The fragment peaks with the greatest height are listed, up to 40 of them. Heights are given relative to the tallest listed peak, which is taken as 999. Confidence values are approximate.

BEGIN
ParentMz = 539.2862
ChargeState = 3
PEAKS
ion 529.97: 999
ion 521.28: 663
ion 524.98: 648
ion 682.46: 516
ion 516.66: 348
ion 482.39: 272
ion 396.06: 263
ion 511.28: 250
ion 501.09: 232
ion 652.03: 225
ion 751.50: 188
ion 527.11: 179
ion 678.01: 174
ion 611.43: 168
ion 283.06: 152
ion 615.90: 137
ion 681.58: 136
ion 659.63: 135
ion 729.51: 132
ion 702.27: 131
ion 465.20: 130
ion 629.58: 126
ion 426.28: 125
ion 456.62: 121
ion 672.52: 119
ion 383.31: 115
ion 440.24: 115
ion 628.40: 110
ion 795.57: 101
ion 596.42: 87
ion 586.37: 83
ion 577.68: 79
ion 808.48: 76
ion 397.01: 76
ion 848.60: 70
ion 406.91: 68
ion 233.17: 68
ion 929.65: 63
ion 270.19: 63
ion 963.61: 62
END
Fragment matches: 440.24 = y11(3+); 501.09 = b5 or b9(2+); 615.90 = y10(2+); 659.63 = y11(2+)
Suggested sequence: LQGSDK[Label:13C(6)15N(2)]INHAM[Oxidation]IEK[Label:13C(6)15N(2)] [0.35]
Neutral mass: 1614.837 Da

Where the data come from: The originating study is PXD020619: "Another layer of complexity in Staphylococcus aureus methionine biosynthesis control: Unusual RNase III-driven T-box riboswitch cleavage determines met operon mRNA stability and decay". Sample source (organism): Staphylococcus aureus subsp. aureus str. Newman. The sample: strain: Newman; material: cells; medium: chemically defined medium without methionine; treatment: methionine addition after methionine deprivation; dose: 10 mM methionine. Protease for the digest: trypsin. Fragment tolerance: 0.5 m/z.